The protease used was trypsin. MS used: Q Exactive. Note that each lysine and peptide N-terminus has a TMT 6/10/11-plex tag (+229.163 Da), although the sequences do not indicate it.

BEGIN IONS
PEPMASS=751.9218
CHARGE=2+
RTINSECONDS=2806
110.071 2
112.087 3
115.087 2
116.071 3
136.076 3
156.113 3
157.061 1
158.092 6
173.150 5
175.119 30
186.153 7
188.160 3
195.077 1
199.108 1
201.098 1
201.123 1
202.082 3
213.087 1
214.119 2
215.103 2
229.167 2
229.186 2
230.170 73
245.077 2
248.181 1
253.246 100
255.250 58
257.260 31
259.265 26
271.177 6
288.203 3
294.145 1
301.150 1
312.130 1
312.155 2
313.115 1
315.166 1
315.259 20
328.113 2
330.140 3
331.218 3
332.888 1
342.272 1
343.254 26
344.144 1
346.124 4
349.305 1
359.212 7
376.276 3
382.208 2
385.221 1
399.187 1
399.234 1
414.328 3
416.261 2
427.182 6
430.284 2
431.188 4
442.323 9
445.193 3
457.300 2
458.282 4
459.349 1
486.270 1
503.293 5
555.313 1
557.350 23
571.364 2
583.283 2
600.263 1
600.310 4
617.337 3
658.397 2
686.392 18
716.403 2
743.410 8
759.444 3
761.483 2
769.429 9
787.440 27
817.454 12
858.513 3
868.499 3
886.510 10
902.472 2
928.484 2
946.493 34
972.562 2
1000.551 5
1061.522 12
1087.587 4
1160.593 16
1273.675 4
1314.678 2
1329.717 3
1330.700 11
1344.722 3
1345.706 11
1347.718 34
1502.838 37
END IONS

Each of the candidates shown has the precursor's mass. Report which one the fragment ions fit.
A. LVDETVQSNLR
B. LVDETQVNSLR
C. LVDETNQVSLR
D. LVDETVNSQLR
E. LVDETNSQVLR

The answer is D. Series b and y, matched ions: 14 for A, 12 for B, 12 for C, 18 for D and 12 for E.

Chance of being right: 0.99
Peak labels:
ion	m/z
cleaved tag	230.170
precursor	1502.838
y8	946.493
y1	175.119
b5	787.440
b1	343.254
b3	557.350
a1	315.259
b4	686.392
y10	1160.593
y9	1061.522
y7	817.454
b6	886.510
b2	442.323
b5-H2O	769.429
precursor-NH3++	743.410
y2-NH3	271.177
y1-NH3	158.092
b7	1000.551
y4	503.293
y5-NH3	600.310
DET internal	346.124
b8	1087.587
NSQ internal	330.140
y2	288.203
a5	759.444
VDET internal	445.193
a2	414.328
a6	858.513
b6-H2O	868.499
imm(R-NH3)	112.087
y5	617.337
y3	416.261
DET-H2O internal	328.113
y8-H2O	928.484
y6	716.403
a7	972.562
a4	658.397
VDE internal	344.144
VNS internal	301.150
y3-NH3	399.234
TVN internal	315.166
NSQ-H2O internal	312.130
y4-NH3	486.270